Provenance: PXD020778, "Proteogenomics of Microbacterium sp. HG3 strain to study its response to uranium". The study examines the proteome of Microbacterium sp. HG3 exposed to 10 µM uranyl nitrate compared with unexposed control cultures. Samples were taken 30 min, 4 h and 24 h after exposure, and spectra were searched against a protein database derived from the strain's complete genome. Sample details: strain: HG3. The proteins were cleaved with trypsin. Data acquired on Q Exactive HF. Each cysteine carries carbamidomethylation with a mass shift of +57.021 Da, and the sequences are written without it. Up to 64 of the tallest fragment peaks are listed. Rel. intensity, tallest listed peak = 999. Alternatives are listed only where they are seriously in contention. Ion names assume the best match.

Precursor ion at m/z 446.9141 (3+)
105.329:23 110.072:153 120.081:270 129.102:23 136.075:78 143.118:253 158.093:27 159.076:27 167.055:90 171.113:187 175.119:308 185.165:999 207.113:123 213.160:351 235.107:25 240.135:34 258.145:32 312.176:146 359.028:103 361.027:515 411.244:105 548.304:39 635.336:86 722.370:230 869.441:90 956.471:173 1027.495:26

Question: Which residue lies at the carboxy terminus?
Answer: Residue: arginine (R).

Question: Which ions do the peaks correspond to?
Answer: {"185.165": "a2", "213.160": "b2", "175.119": "y1", "120.081": "F immonium", "143.118": "int. VA-CO", "722.370": "y6", "171.113": "int. VA", "956.471": "y8", "110.072": "H immonium", "312.176": "y2", "207.113": "int. SF-CO", "411.244": "y3", "869.441": "y7", "635.336": "y5", "548.304": "y4", "240.135": "int. VAS-H2O", "258.145": "int. VAS", "158.093": "y1-NH3", "159.076": "int. AS", "1027.495": "y9", "235.107": "int. SF"}

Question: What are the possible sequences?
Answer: VIVASFSSHVHR
Assignment confidence: almost certain, 99%
Also possible: -

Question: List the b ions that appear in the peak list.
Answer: b2.

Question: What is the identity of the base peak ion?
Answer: At m/z 185.165 the ion is a2, which denotes the first 2 residues (VI), charge 1+, minus CO.